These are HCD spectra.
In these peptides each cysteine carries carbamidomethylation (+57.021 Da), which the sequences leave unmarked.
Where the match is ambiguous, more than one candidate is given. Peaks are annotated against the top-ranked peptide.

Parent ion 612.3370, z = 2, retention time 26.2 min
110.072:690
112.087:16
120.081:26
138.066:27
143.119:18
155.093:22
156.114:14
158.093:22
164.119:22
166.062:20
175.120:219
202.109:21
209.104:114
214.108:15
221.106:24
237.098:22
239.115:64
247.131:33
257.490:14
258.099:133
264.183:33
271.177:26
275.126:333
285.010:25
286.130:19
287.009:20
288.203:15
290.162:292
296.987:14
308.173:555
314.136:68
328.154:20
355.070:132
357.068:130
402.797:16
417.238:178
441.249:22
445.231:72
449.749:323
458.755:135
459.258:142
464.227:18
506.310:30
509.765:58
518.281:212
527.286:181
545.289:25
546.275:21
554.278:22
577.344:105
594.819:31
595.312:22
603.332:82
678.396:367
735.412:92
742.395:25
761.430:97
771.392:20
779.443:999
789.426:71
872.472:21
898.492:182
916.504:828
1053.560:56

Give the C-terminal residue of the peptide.
Arginine, i.e. R.

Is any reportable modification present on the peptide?
No modifications to list.

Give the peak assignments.
imm. H = 110.072, imm. R-NH3 = 112.087, imm. F = 120.081, a2 = 143.119, y1-NH3 = 158.093, y1 = 175.120, int AH = 209.104, int HT-H2O = 221.106, int HT = 239.115, int HH-CO = 247.131, y2-NH3 = 271.177, int HH = 275.126, y2 = 288.203, b3-H2O = 290.162, b3 = 308.173, a4 = 417.238, b4 = 445.231, y8-H2O(2+) = 449.749, y8(2+) = 458.755, y8(2+) M+1 = 459.258, y4 = 506.310, y9-H2O(2+) = 518.281, y9(2+) = 527.286, b5 = 546.275, y5 = 577.344, p-H2O(2+) = 603.332, y6 = 678.396, y7-H2O = 761.430, b8-H2O = 771.392, y7 = 779.443, y8-H2O = 898.492, y8 = 916.504, y9 = 1053.560

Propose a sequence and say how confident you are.
- VAHHTTAAFIR: 99%

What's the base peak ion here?
Peak at m/z 779.443, assigned y7: the last 7 residues (TTAAFIR), charge 1+.

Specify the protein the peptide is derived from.
26S proteasome regulatory subunit 6B (PSMC4, P43686), residues 219 to 229.